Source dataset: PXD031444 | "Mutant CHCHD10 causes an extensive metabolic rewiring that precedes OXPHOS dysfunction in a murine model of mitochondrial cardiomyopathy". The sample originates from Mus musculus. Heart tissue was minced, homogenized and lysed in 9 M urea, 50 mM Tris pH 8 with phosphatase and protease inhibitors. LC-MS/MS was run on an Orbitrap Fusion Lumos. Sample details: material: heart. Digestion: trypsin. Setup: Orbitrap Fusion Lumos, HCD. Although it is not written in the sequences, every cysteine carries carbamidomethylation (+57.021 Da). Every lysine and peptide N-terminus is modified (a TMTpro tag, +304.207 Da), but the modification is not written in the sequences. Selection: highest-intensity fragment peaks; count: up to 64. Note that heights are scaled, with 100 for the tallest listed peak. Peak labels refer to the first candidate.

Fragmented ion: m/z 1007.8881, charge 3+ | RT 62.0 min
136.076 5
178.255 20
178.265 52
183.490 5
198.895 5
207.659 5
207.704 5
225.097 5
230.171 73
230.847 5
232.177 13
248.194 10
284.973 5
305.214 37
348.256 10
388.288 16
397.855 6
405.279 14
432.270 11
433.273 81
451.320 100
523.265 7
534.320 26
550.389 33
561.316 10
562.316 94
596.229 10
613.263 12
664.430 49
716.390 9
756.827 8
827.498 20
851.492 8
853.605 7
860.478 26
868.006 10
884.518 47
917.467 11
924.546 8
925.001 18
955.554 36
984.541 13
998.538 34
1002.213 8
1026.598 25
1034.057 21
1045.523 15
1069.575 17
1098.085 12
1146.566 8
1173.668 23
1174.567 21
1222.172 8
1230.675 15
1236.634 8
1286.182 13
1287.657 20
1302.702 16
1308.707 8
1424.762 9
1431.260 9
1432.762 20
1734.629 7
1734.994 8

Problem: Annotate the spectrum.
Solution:
| m/z | ion |
|---|---|
| 451.320 | y1 |
| 550.389 | y2 |
| 664.430 | y3 |
| 827.498 | y4 |
| 884.518 | y5 |
| 955.554 | y6 |
| 1026.598 | y7 |
| 1173.668 | y8 |
| 1302.702 | y9 |
| 1734.994 | y10 |
| 868.006 | y10(2+) |
| 924.546 | y11(2+) |
| 1230.675 | y17(2+) |
| 433.273 | b1 |
| 562.316 | b2 |
| 716.390 | b4 |
| 917.467 | b6 |
| 1045.523 | b7 |
| 1174.567 | b8 |
| 1287.657 | b9 |
| 860.478 | b10(2+) |
| 925.001 | b11(2+) |
| 998.538 | b12(2+) |
| 1034.057 | b13(2+) |
| 1069.575 | b14(2+) |
| 1098.085 | b15(2+) |
| 1236.634 | b17(2+) |
| 1286.182 | b18(2+) |
| 1222.172 | y17-NH3(2+) |
| 405.279 | a1 |
| 534.320 | a2 |
| 1146.566 | a8 |
| 1002.213 | parent-NH3(3+) |
| 136.076 | imm Y |
| 305.214 | tag ion |

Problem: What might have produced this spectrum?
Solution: QEPGSNQEIKEFAAGYNVK, near certain

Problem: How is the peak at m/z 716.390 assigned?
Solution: At m/z 716.390: b4, corresponding to the first 4 residues (QEPG), charge 1+.